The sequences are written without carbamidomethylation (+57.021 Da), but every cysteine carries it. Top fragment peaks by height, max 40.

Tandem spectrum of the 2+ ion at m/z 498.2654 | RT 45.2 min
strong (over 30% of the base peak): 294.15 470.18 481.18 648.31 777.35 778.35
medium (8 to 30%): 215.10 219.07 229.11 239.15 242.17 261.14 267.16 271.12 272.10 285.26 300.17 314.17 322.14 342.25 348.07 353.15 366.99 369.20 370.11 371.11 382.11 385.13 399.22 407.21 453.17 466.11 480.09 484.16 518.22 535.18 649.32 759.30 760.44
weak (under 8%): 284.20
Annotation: 219.07 -> b2; 294.15 -> y2; 348.07 -> b3; 407.21 -> y3; 518.22 -> y4-NH3; 535.18 -> y4; 648.31 -> y5; 649.32 -> y5 M+1; 777.35 -> y6; 778.35 -> y6 M+1
Hits: {"SMELQLFK": 0.99}
Theoretical neutral mass: 994.5158 Da
Error: +0.5 ppm
Explained intensity: 41%
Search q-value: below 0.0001

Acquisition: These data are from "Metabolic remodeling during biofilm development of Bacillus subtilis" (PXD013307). The sample was sourced from Bacillus subtilis subsp. subtilis NCIB 3610 = ATCC 6051 = DSM 10. The sample: strain: NCIB 3610; material: pellicle biofilm cells; time: 28 h. The enzyme used for digestion was trypsin. Precursors were fragmented using HCD. Fragment tolerance: 0.5 m/z.